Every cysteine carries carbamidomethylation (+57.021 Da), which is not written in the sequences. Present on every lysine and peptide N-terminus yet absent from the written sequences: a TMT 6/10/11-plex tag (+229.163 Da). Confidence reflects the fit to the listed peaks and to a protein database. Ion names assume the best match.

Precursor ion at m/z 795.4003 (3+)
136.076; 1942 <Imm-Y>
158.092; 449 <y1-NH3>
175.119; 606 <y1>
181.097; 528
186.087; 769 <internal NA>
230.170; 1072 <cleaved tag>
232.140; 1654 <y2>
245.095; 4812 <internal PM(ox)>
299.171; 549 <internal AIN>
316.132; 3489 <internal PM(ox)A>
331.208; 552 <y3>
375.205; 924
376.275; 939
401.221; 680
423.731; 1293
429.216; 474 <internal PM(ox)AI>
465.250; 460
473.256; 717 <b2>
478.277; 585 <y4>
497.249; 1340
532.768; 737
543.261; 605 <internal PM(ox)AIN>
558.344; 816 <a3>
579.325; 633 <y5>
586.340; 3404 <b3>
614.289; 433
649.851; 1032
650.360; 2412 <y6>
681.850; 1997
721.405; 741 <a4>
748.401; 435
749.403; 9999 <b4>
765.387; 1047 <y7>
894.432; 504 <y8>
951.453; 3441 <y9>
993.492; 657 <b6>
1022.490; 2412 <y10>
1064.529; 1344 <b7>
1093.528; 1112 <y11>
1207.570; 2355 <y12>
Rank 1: ENIYPM(ox)AINAAGEDATFVGR
Estimated confidence: very high
Could also be: n/a
PTMs: oxidation on M6
Monoisotopic mass: 2383.1681 Da
Error: +4.6 ppm
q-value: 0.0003
Observed mass: 2383.179 Da
Order not fixed by the main ion series: E1-N2, P5-M6

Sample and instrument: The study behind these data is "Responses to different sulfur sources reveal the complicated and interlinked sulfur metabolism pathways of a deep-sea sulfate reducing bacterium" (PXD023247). Sample origin: Oceanidesulfovibrio marinus. The sample: run type: fraction series; strain: CS1; material: cells. The proteins had been digested by trypsin. For these measurements the instrument was Q Exactive Plus and fragmentation was done by HCD.